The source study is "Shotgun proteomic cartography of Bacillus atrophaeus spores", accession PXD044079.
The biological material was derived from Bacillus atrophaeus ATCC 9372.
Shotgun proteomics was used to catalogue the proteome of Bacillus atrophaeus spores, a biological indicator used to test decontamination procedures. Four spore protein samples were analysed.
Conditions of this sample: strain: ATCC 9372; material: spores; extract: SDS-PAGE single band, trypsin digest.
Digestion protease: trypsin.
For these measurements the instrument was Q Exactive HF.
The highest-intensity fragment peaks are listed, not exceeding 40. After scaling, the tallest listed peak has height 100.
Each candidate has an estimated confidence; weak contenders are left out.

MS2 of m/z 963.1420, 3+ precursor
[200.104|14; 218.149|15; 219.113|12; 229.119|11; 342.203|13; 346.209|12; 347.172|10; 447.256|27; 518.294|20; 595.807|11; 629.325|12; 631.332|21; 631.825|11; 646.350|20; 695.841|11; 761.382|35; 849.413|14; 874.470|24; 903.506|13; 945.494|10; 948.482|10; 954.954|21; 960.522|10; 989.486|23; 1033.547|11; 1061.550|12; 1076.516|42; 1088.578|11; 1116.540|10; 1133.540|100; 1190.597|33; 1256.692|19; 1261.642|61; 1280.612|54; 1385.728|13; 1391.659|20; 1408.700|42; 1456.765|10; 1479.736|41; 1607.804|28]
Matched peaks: [(218.149, "y2 +AK"), (346.209, "y3 +Q"), (447.256, "y4 +T"), (518.294, "y5 +A"), (646.350, "y6 +Q"), (761.382, "y7 +D"), (874.470, "y8 +L"), (989.486, "y9 +D"), (1076.516, "y10 +S"), (1133.540, "y11 +G"), (1280.612, "y12 +F"), (849.413, "y16^2+"), (229.119, "b2 +LD"), (342.203, "b3 +L"), (948.482, "b8"), (1061.550, "b9 +L"), (1190.597, "b10 +E"), (595.807, "b10^2+"), (1261.642, "b11 +A"), (631.332, "b11^2+"), (1408.700, "b12 +F"), (1479.736, "b13 +A"), (1607.804, "b14 +Q"), (629.325, "y6-NH3"), (1391.659, "b12-NH3"), (695.841, "b12-H2O^2+"), (200.104, "internal AQ"), (219.113, "internal AF"), (347.172, "internal FAQ")]
Best candidate: LDLASYRELEAFAQFGSDLDQATQAK (99%)
Mass error: +0.2 ppm
Bonds covered: 19 of 25
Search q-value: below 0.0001